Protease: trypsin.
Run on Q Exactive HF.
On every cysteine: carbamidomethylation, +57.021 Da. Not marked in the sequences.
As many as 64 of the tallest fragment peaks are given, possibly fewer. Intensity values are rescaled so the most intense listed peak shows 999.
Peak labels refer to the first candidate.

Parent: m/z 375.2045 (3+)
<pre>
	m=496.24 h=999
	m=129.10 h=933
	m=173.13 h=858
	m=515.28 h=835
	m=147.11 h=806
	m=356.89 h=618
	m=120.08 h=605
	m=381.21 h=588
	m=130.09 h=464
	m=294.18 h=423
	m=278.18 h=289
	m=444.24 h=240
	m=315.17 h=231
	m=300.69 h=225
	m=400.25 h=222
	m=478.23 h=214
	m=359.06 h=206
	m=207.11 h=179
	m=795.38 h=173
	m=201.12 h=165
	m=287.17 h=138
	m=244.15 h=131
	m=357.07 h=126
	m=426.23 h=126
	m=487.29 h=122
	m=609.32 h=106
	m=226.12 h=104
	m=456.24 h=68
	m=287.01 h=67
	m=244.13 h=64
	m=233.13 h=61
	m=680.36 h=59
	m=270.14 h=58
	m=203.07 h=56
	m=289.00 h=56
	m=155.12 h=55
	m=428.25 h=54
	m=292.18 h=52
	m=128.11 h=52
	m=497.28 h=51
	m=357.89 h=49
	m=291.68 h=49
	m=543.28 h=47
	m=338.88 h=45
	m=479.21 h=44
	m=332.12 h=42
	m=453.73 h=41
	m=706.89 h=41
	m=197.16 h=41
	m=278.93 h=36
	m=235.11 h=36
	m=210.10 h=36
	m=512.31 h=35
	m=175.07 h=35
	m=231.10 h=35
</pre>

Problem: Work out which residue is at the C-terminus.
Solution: K = lysine.

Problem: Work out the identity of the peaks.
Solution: 120.08 -> F immonium, 129.10 -> y1-H2O, 130.09 -> y1-NH3, 147.11 -> y1, 173.13 -> a2, 175.07 -> internal DS-CO, 201.12 -> b2, 203.07 -> internal DS, 207.11 -> internal SF-CO, 235.11 -> internal SF, 244.13 -> internal KD, 294.18 -> y2, 315.17 -> internal KDA, 381.21 -> y3, 426.23 -> b4-H2O, 428.25 -> internal LKDA, 444.24 -> b4, 453.73 -> y8-NH3^2+, 478.23 -> y4-H2O, 479.21 -> y4-NH3, 487.29 -> a5, 496.24 -> y4, 497.28 -> b5-H2O, 515.28 -> b5, 609.32 -> y5, 680.36 -> y6, 795.38 -> y7

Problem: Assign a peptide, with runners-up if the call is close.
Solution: SLKDALDSFK (confident)

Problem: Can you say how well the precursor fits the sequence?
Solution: Calculation gives m/z 375.2046, hence an error of -0.4 ppm.

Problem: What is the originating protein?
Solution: Type II secretion system core protein G (gspG, B9L748, Nautilia profundicola), residues 46 to 55.

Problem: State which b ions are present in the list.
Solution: b2, b4 and b5.

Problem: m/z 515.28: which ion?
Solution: At m/z 515.28 the ion is b5, which denotes the first 5 residues (SLKDA), charge 1+.